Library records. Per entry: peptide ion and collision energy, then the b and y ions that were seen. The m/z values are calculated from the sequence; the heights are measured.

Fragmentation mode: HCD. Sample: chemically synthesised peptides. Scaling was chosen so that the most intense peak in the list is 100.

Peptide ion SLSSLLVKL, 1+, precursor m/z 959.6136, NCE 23
260.20 9 y2
359.27 19 y3
472.35 15 y4
488.27 25 b5
601.36 77 b6
700.42 100 b7
759.50 8 y7
828.52 19 b8

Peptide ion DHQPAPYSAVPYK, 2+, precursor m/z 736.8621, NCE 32
147.11 9 y1
253.09 100 b2
310.18 9 y2
381.15 57 b3
407.23 53 y3
448.70 1 b8²⁺
462.74 3 y8²⁺
506.30 6 y4
549.24 7 b5
577.33 2 y5
664.37 3 y6
679.35 1 y12²⁺
809.36 1 b7
924.48 13 y8
967.43 5 b9
995.52 3 y9
1066.50 8 b10
1092.57 43 y10
1220.63 2 y11

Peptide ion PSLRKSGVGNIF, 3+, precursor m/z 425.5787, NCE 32
166.09 100 y1
185.09 7 b2
279.17 3 y2
363.72 2 b7²⁺
413.25 11 b8²⁺
441.76 16 b9²⁺
454.28 6 b4
489.28 1 y9²⁺
498.78 77 b10²⁺
555.32 8 b11²⁺
582.37 3 b5
669.40 1 b6
726.43 4 b7
825.49 3 b8
996.56 15 b10

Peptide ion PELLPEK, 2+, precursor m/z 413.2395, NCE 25
147.11 29 y1
227.10 68 b2
276.16 5 y2
340.19 40 b3
373.21 100 y3
453.27 31 b4
486.29 23 y4
550.32 5 b5
599.38 66 y5
679.37 8 b6
728.42 65 y6

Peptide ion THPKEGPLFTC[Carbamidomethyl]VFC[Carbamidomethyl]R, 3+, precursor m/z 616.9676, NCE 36
175.12 18 y1
239.11 100 b2
335.15 8 y2
482.22 37 y3
581.29 34 y4
650.33 2 b6
741.32 53 y5
757.37 11 y12²⁺
757.88 5 b13²⁺
805.89 7 y13²⁺
842.36 62 y6
860.46 6 b8
989.43 34 y7
1102.52 7 y8
1199.57 8 y9
1256.59 18 y10
1385.63 15 y11

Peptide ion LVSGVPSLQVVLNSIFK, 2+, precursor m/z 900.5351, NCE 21
213.16 6 b2
294.18 4 y2
300.19 2 b3
357.21 29 b4
456.28 53 b5
494.30 2 y4
553.33 1 b6
608.34 3 y5
672.90 36 y12²⁺
721.42 3 y6
722.43 3 y13²⁺
753.45 3 b8
794.46 11 y15²⁺
820.49 4 y7
881.51 1 b9
919.56 3 y8
980.58 2 b10
1047.62 4 y9
1079.65 1 b11
1160.70 2 y10
1247.74 1 y11
1344.79 100 y12
1443.86 1 y13
1500.88 1 y14
1587.91 4 y15

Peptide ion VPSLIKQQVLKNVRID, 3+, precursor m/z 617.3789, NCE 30
197.13 19 b2
284.16 10 b3
397.24 6 b4
429.26 6 y7²⁺
447.77 10 b8²⁺
502.30 6 y4
510.33 6 b5
606.86 10 y10²⁺
616.34 29 y5
670.90 35 y11²⁺
727.45 45 y12²⁺
744.44 23 y6
783.99 23 y13²⁺
827.50 100 y14²⁺
857.52 23 y7
876.03 48 y15²⁺

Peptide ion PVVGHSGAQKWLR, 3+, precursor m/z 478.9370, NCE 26
175.12 3 y1
197.13 21 b2
288.20 2 y2
296.20 3 b3
353.19 1 b8²⁺
417.22 2 b9²⁺
473.27 12 y8²⁺
474.28 7 y3
541.80 12 y9²⁺
570.31 32 y10²⁺
619.84 100 y11²⁺
669.38 32 y12²⁺
730.44 3 y5
801.47 2 y6
858.49 5 y7
945.53 9 y8

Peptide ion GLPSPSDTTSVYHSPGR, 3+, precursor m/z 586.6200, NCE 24
171.11 10 b2
553.28 3 y5
702.33 100 y13²⁺
745.85 24 y14²⁺
794.37 76 y15²⁺

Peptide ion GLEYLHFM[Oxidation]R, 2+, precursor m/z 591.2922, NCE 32
171.11 90 b2
175.12 73 y1
300.16 73 b3
303.64 25 y4²⁺
322.15 9 y2
360.19 14 y5²⁺
441.72 34 y6²⁺
463.22 19 b4
469.22 40 y3
504.24 8 b8²⁺
506.24 35 y7²⁺
606.28 100 y4
713.36 21 b6
719.37 50 y5
882.43 37 y6
1011.47 25 y7

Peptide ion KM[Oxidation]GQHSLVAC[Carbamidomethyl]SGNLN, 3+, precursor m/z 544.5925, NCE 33
133.06 100 y1
246.14 18 y2
276.14 1 b2
299.64 5 b5²⁺
343.16 17 b6²⁺
360.19 1 y3
399.70 17 b7²⁺
449.23 33 b8²⁺
461.22 2 b4
484.75 36 b9²⁺
564.77 24 b10²⁺
598.28 6 b5
608.28 11 b11²⁺
636.79 14 b12²⁺
685.31 9 b6
693.82 41 b13²⁺
750.36 6 b14²⁺
798.39 6 b7
897.46 11 b8
968.50 7 b9
1128.53 1 b10